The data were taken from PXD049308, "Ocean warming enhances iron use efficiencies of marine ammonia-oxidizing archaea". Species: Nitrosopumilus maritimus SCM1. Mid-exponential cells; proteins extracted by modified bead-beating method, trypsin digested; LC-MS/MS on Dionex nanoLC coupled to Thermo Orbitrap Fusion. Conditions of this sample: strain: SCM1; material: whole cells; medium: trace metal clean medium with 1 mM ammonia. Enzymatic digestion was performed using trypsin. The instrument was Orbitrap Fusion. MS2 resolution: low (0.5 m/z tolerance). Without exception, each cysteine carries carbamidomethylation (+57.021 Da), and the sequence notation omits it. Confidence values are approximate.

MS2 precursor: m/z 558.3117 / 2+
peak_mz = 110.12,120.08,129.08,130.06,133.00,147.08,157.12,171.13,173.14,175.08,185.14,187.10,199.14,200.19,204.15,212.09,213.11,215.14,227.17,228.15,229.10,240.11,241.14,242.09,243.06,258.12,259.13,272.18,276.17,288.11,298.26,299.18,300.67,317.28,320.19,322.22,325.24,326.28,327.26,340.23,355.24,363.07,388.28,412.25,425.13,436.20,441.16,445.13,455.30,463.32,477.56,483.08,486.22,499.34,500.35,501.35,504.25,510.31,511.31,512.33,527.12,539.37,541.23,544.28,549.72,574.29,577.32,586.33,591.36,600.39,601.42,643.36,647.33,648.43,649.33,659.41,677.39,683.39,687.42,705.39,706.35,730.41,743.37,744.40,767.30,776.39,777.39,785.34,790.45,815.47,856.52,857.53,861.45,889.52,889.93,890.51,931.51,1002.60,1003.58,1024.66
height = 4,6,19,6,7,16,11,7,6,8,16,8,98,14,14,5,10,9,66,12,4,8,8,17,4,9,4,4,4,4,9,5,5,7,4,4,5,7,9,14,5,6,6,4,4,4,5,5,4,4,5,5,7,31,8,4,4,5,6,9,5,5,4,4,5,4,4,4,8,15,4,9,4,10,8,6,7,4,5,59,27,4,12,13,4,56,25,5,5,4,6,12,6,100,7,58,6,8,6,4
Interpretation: LILAGGPMSEK (confident, 99%)
Modifications: none
Error: +2.9 ppm
Intensity explained: 47%
Cleavages seen: 9 of 10
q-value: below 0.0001
Protein match: Glycosyl transferase family 4 (Nmar_0244, A9A312)
Protein positions: 292-302
Measured neutral mass: 1114.609 Da
Marked peaks: y1-H2O at 129.08 | y1 at 147.08 | a2 at 199.14 | b2 at 227.17 | y2-H2O at 258.12 | y2 at 276.17 | b3-H2O at 322.22 | b3 at 340.23 | y3 at 363.07 | y5-NH3 at 574.29 | y5 at 591.36 | y6 at 648.43 | y7-H2O at 687.42 | y7 at 705.39 | y7 iso1 at 706.35 | y8 at 776.39 | y8 iso1 at 777.39 | y9 at 889.52 | y10 at 1002.60